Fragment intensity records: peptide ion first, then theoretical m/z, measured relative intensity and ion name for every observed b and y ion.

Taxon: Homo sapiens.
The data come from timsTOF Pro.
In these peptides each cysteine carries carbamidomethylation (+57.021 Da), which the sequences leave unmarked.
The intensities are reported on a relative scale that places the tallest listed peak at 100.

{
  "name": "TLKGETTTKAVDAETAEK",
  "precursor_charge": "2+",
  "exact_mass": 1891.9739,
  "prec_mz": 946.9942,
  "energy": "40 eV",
  "peak_list": [[1617.833, 67, "b16+"], [1061.547, 35, "y10+"], [960.536, 65, "b9+"], [933.452, 86, "y9+"], [832.441, 100, "b8+"], [763.347, 29, "y7+"], [648.320, 89, "y6+"], [529.298, 65, "b5+"]]
}

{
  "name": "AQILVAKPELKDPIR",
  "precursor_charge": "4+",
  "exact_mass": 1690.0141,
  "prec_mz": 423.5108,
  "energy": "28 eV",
  "peak_list": [[1166.689, 7, "y10+"], [967.557, 20, "y8+"], [950.567, 3, "b9+"], [870.504, 14, "y7+"], [741.462, 16, "y6+"], [628.378, 29, "y5+"], [583.848, 21, "y10++"], [532.329, 23, "b10++"], [500.283, 57, "y4+"], [484.282, 26, "y8++"], [426.271, 16, "b4+"], [385.256, 100, "y3+"], [288.203, 18, "y2+"]]
}

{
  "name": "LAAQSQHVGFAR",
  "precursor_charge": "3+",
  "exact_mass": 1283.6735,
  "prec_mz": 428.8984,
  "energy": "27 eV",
  "peak_list": [[901.464, 43, "y8+"], [814.432, 25, "y7+"], [686.373, 100, "y6+"], [586.302, 48, "y11++"], [550.783, 50, "y10++"], [549.314, 100, "y5+"], [515.265, 45, "y9++"], [471.256, 38, "b5+"], [451.236, 62, "y8++"], [450.246, 77, "y4+"], [418.225, 37, "b8++"], [407.720, 65, "y7++"], [393.224, 16, "y3+"], [343.690, 38, "y6++"]]
}

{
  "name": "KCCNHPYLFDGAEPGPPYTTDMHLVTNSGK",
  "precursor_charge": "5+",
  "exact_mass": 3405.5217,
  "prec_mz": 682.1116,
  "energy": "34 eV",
  "peak_list": [[1401.609, 31, "b24++"], [1392.582, 31, "b11+"], [1202.583, 5, "y11+"], [1101.536, 22, "y10+"], [1073.466, 39, "b8+"], [986.509, 30, "y9+"], [972.462, 71, "y18++"], [922.398, 35, "b16++"], [907.941, 47, "y17++"], [873.872, 70, "b15++"], [859.414, 51, "y16++"], [855.468, 35, "y8+"], [830.904, 100, "y15++"], [797.318, 37, "b6+"], [796.835, 62, "b13++"], [782.377, 80, "y14++"], [733.851, 43, "y13++"], [732.313, 56, "b12++"], [718.409, 51, "y7+"], [700.265, 48, "b5+"], [696.795, 71, "b11++"], [668.284, 49, "b10++"], [652.319, 71, "y12++"], [610.771, 30, "b9++"], [605.325, 27, "y6+"], [601.795, 37, "y11++"], [563.206, 58, "b4+"], [537.236, 42, "b8++"], [506.257, 30, "y5+"], [493.758, 55, "y9++"], [480.694, 49, "b7++"], [428.238, 49, "y8++"], [405.209, 49, "y4+"], [291.166, 25, "y3+"]]
}

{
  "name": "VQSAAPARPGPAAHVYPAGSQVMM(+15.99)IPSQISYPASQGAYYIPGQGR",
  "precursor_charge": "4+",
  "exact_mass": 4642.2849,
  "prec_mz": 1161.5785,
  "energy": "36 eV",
  "peak_list": [[1007.516, 57, "b21++"], [953.484, 64, "y8+"], [814.397, 21, "y15++"], [790.421, 51, "y7+"], [627.357, 100, "y6+"], [514.273, 62, "y5+"]]
}

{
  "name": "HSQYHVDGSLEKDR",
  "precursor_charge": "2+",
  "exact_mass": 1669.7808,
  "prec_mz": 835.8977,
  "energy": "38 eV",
  "peak_list": [[1446.697, 42, "y12+"], [1155.575, 17, "y10+"], [919.448, 91, "y8+"], [867.374, 38, "b7+"], [804.421, 86, "y7+"], [660.367, 67, "y5+"], [653.279, 87, "b5+"], [516.220, 90, "b4+"], [353.157, 100, "b3+"]]
}

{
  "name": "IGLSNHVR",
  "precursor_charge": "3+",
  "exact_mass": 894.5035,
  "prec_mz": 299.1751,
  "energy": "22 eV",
  "peak_list": [[725.405, 43, "y6+"], [612.321, 76, "y5+"], [525.289, 50, "y4+"], [411.246, 46, "y3+"], [306.664, 100, "y5++"], [274.187, 52, "y2+"]]
}

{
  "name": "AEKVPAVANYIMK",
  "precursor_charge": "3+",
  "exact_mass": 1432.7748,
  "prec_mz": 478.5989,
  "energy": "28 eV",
  "peak_list": [[838.449, 61, "y7+"], [695.409, 34, "b7+"], [668.344, 34, "y5+"], [596.340, 24, "b6+"], [554.301, 54, "y4+"], [525.303, 36, "b5+"], [428.250, 39, "b4+"], [391.237, 51, "y3+"], [278.153, 100, "y2+"]]
}

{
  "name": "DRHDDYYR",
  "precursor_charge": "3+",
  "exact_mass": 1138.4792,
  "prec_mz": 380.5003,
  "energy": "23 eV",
  "peak_list": [[731.299, 28, "y5+"], [639.248, 54, "b5+"], [616.273, 41, "y4+"], [524.221, 25, "b4+"], [512.733, 48, "y7++"], [501.246, 63, "y3+"], [434.683, 24, "y6++"], [409.194, 44, "b3+"], [401.659, 34, "b6++"], [338.182, 46, "y2+"], [320.128, 61, "b5++"], [272.135, 25, "b2+"], [262.614, 100, "b4++"]]
}

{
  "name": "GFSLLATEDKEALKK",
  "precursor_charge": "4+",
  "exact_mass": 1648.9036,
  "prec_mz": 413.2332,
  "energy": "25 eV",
  "peak_list": [[960.536, 85, "y8+"], [831.493, 59, "y7+"], [623.356, 100, "y11++"], [588.372, 42, "y5+"], [566.814, 74, "y10++"], [531.295, 9, "y9++"], [459.329, 80, "y4+"]]
}